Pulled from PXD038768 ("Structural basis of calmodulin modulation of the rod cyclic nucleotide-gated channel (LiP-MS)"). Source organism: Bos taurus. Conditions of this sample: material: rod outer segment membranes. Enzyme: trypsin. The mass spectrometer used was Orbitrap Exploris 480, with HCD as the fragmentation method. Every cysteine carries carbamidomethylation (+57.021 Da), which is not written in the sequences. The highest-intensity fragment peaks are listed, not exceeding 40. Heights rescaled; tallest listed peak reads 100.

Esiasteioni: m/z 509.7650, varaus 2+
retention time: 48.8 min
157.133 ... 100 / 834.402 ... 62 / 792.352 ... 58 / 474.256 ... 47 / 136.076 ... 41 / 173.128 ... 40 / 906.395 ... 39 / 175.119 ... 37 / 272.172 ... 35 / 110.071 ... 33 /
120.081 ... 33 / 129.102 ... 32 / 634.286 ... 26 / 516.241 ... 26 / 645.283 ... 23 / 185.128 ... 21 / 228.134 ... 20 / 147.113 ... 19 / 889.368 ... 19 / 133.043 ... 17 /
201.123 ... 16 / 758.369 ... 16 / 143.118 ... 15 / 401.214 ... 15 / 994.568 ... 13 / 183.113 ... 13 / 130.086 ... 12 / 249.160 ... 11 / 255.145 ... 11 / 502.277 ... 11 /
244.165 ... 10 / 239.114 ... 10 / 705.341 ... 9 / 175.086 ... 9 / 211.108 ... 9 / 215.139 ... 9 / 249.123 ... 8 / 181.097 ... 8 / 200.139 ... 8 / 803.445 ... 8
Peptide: AISLCPTEK, 0.99
Molecular formula: C43H75N11O15S; Mass error: -1.0 ppm; Share of listed intensity explained: 36%; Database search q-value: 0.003; Protein: Mitochondrial import receptor subunit TOM70 (TOMM70, Q08E34); Residues: 141-149; Organism: Bos taurus; Specificity: one end was not made by the enzyme; Stretches of unproven order: A1-I2, S3-L4, P6-E8
Fragment matches:
157.133 ... 100 <a2> / 834.402 ... 62 <y7> / 792.352 ... 58 <?> / 474.256 ... 47 <y4> / 136.076 ... 41 <?> / 173.128 ... 40 <?> / 906.395 ... 39 <?> / 175.119 ... 37 <?> / 272.172 ... 35 <?> / 110.071 ... 33 <?> /
120.081 ... 33 <?> / 129.102 ... 32 <y1-H2O> / 634.286 ... 26 <y5> / 516.241 ... 26 <?> / 645.283 ... 23 <?> / 185.128 ... 21 <b2> / 228.134 ... 20 <?> / 147.113 ... 19 <y1> / 889.368 ... 19 <?> / 133.043 ... 17 <C(cam) immonium> /
201.123 ... 16 <?> / 758.369 ... 16 <?> / 143.118 ... 15 <?> / 401.214 ... 15 <?> / 994.568 ... 13 <?> / 183.113 ... 13 <?> / 130.086 ... 12 <y1-NH3> / 249.160 ... 11 <?> / 255.145 ... 11 <?> / 502.277 ... 11 <?> /
244.165 ... 10 <a3> / 239.114 ... 10 <?> / 705.341 ... 9 <?> / 175.086 ... 9 <?> / 211.108 ... 9 <?> / 215.139 ... 9 <?> / 249.123 ... 8 <?> / 181.097 ... 8 <?> / 200.139 ... 8 <?> / 803.445 ... 8 <?>